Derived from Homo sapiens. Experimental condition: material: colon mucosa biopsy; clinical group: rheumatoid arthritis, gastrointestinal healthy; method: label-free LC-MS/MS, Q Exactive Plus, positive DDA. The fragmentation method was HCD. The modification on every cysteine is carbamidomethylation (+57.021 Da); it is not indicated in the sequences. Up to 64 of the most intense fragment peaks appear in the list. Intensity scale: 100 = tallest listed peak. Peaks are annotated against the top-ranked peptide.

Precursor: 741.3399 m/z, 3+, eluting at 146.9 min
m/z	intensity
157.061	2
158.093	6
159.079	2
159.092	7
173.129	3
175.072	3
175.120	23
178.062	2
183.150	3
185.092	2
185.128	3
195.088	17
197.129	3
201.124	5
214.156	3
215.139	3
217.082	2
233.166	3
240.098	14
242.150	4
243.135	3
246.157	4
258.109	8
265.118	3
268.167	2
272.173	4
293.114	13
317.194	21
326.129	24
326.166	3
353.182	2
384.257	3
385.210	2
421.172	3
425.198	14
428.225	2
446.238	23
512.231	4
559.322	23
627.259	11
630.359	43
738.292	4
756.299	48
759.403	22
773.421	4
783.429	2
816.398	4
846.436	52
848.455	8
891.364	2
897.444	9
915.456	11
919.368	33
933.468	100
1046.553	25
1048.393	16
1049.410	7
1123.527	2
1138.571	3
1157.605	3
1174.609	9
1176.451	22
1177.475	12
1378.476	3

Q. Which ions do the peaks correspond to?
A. 933.468 y9, 846.436 y8, 756.299 b7, 630.359 y6, 919.368 b8, 1046.553 y10, 326.129 b3, 559.322 y5, 446.238 y4, 175.120 y1, 759.403 y7, 317.194 y3, 195.088 b2, 240.098 internal EQ-H2O, 425.198 b4, 293.114 internal EY, 627.259 b6, 915.456 y9-H2O, 1174.609 y11, 258.109 internal EQ, 158.093 y1-NH3, 201.124 internal LS, 246.157 y2, 242.150 internal QL, 738.292 b7-H2O, 512.231 b5, 215.139 internal LE-CO, 173.129 internal LS-CO, 421.172 internal YEQ, 214.156 internal QL-CO, 175.072 internal SS, 243.135 internal LE, 265.118 internal EY-CO, 185.128 internal AL, 428.225 y4-H2O, 891.364 a8, 385.210 internal ALEA, 157.061 internal SS-H2O, 217.082 internal SE

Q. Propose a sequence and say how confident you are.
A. GHMVSDEYEQLSSEALEAAR, high, 99%

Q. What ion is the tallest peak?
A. m/z 933.468 is labelled y9, which refers to the last 9 residues (SSEALEAAR), charge 1+.

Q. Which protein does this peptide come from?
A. Ribosomal protein uL16-like (RPL10L, Q96L21), residues 50 to 69 (shared; other genes: 1).

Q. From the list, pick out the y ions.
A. y1, y2, y3, y4, y5, y6, y7, y8, y9, y10 and y11.